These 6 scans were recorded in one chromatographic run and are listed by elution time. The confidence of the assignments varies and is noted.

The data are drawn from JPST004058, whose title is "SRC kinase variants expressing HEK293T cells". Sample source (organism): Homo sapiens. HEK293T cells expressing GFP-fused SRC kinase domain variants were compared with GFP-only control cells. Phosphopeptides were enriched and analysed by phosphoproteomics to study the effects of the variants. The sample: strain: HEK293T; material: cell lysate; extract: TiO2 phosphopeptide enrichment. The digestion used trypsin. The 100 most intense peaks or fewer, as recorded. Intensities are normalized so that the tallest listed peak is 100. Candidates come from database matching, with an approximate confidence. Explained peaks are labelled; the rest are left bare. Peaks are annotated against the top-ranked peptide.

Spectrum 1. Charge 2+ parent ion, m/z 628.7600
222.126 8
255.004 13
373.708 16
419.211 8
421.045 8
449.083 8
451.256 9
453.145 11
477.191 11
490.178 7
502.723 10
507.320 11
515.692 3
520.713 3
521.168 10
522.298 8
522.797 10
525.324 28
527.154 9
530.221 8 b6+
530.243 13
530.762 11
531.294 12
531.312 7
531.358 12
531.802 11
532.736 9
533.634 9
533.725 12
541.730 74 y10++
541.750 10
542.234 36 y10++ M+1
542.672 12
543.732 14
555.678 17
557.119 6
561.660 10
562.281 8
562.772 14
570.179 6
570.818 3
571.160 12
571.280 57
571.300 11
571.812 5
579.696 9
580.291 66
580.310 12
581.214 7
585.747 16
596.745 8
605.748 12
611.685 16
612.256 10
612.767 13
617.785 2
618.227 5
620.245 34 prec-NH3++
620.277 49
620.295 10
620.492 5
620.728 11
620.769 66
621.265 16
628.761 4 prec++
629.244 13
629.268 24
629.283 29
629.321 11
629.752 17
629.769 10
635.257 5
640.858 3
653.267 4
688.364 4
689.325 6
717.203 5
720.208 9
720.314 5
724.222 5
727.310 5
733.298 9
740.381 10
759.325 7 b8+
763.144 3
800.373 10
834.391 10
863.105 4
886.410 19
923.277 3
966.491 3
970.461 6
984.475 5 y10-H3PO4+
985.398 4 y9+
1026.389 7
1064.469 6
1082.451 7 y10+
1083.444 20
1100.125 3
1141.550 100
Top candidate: SSPSGNTQSS(ph)PK, probability 65%; or SSPSGNTQS(ph)SPK, probability 20%; or none of these, probability 15%

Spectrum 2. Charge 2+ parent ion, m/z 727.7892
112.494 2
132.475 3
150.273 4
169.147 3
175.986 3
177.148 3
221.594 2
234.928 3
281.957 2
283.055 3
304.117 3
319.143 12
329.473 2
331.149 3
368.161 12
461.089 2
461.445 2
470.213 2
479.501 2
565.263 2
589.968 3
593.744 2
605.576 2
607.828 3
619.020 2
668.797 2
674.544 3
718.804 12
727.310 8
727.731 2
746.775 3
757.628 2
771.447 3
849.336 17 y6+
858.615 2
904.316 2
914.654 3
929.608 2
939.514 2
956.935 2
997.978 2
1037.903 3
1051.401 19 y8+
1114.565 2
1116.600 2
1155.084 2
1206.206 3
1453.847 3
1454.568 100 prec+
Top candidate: GSSATDSSKY(ph)EDK, probability 60%; or none of these, probability 40%

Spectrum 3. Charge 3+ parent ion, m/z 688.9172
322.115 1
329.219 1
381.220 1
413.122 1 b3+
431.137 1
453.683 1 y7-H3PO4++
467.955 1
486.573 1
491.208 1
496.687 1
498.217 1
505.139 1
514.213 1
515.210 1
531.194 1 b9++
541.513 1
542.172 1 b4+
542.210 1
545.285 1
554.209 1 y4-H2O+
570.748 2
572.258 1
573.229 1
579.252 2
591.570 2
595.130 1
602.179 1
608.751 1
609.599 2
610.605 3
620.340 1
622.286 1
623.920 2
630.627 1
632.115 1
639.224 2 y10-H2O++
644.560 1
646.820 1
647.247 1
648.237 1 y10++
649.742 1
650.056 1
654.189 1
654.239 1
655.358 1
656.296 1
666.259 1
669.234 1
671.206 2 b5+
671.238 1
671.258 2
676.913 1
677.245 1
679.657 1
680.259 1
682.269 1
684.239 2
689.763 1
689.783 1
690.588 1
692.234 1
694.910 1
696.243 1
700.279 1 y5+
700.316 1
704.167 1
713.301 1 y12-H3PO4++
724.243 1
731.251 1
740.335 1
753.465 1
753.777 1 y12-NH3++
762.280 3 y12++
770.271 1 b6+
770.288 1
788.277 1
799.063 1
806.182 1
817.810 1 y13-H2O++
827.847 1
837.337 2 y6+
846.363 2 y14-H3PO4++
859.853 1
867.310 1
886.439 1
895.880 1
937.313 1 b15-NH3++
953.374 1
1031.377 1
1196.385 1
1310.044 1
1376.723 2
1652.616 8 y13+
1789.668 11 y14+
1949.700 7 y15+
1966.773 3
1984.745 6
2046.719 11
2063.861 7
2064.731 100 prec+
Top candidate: DC(cam)HEEVYAGS(ph)HQY(ph)PGR, probability 60%; or DC(cam)HEEVY(ph)AGSHQY(ph)PGR, probability 40%

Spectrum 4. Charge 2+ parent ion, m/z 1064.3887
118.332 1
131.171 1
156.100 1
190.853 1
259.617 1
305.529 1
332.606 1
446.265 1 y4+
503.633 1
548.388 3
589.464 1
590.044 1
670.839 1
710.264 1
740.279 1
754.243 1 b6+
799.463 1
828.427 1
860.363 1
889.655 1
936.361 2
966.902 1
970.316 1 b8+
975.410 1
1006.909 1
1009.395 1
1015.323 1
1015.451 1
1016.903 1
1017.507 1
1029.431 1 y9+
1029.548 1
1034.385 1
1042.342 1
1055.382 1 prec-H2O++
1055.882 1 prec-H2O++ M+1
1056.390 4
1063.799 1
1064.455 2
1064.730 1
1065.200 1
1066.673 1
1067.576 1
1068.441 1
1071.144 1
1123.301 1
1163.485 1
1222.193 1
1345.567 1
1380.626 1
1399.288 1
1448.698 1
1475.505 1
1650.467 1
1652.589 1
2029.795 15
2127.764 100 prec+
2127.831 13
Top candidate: GRES(ph)DEDTEDAS(ph)ETDLAK, probability 25%; or GRES(ph)DEDTEDASET(ph)DLAK, probability 15%; or GRES(ph)DEDT(ph)EDASETDLAK, probability 15%; or none of these, probability 45%

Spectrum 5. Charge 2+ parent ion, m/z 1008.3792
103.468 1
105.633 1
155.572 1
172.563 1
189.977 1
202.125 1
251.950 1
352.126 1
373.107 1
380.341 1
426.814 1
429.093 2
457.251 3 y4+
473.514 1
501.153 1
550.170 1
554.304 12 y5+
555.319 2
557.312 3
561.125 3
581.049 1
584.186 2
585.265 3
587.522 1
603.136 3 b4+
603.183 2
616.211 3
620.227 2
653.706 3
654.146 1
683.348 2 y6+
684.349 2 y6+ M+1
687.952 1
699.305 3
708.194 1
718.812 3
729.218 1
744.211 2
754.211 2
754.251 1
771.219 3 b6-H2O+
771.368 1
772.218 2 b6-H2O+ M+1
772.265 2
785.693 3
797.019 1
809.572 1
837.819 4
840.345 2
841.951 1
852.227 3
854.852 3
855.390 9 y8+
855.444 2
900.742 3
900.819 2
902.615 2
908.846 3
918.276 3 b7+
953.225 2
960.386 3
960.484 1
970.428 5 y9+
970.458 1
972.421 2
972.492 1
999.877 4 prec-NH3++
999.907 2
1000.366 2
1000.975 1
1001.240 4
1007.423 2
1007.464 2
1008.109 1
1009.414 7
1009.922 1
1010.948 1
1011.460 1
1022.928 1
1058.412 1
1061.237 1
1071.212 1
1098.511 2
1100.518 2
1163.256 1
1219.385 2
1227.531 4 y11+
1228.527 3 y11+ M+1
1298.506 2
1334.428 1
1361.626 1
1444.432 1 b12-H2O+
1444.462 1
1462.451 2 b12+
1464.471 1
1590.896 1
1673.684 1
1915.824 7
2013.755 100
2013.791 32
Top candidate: EDY(ph)DSVEQDGDEPGPQR, probability 98%

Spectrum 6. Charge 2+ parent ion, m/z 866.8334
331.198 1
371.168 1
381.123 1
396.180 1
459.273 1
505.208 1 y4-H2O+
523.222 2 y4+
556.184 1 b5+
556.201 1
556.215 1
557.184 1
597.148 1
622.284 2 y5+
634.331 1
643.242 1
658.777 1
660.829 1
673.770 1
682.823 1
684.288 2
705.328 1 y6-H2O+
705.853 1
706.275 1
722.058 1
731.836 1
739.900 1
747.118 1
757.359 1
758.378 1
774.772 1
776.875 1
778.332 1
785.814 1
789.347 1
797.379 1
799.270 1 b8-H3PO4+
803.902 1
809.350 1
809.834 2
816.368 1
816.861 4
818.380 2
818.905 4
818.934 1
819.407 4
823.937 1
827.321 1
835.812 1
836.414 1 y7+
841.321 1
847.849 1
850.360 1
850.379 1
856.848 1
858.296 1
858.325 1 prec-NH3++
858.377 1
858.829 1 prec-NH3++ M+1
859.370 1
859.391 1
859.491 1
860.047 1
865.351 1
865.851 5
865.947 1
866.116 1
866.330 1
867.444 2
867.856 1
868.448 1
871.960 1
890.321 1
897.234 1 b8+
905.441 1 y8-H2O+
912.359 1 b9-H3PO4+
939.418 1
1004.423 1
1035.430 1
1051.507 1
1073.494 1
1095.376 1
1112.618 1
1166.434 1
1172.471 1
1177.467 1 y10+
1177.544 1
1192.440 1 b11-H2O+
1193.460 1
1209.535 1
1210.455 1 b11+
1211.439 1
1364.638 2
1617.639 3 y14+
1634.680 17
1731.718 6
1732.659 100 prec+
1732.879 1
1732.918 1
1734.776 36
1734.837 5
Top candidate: DGDMHS(ph)SSLTVEC(cam)SK, probability 20%; or DGDMHSSS(ph)LTVEC(cam)SK, probability 15%; or DGDMHSS(ph)SLTVEC(cam)SK, probability 15%; or DGDMHSSSLT(ph)VEC(cam)SK, probability 5%; or none of these, probability 45%